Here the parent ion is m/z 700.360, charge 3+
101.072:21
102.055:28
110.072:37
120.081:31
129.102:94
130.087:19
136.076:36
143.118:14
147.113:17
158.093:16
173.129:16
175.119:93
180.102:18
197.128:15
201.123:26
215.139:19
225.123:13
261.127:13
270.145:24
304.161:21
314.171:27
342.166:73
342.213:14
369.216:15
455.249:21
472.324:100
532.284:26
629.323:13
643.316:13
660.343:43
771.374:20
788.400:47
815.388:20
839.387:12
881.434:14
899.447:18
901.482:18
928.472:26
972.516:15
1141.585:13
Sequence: ELGLKNEDVEALQQQQTR
ID confidence: 0.90
Cleavages seen: 7 of 17
Source protein: RILP-like protein 1 (RILPL1, Q5EBL4)
Position in protein: 183-200
Protein's organism: Homo sapiens
Observed mass: 2098.058 Da
Fragment assignments:
  175.119 y1
  532.284 y4
  660.343 y5
  788.400 y6
  901.482 y7
  972.516 y8
  899.447 b8
  158.093 y1-NH3
  643.316 y5-NH3
  771.374 y6-NH3
  225.123 b2-H2O
  881.434 b8-H2O
  102.055 a1
  215.139 a2
  314.171 internal EAL
  101.072 Imm-Q

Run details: The sample is from Homo sapiens. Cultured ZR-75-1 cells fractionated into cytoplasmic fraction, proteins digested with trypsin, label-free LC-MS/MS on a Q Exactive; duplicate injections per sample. Sample conditions: strain: ZR-75-1; material: cultured breast cancer cells; health: breast carcinoma cell line; method: label-free LC-MS/MS, Q Exactive. Peptides were produced with trypsin as the protease. For these spectra the fragmentation method was HCD.